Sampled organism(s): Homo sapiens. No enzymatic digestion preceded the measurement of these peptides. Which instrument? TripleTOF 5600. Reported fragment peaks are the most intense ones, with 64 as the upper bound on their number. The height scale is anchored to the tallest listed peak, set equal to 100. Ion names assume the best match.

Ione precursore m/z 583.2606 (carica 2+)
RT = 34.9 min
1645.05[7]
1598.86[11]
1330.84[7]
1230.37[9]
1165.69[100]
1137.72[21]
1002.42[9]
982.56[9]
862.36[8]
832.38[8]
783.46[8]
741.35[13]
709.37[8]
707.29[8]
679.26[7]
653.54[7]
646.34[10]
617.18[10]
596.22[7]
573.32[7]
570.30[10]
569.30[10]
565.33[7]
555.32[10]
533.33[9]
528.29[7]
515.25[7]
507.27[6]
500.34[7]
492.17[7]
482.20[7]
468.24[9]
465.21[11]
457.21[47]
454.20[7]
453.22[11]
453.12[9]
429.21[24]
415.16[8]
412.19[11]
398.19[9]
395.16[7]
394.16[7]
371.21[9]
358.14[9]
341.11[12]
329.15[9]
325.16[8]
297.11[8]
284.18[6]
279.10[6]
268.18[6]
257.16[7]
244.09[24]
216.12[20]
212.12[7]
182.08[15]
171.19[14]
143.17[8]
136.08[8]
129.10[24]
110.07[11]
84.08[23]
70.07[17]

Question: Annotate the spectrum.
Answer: 182.08 [y1+]; 596.22 [y5+]; 244.09 [b2+]; 358.14 [b3+]; 457.21 [b4+]; 570.30 [b5+]; 741.35 [b7+]; 341.11 [b3-NH3+]; 136.08 [Imm-Y]

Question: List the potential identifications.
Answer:
#1 NENVINGQDY 0.99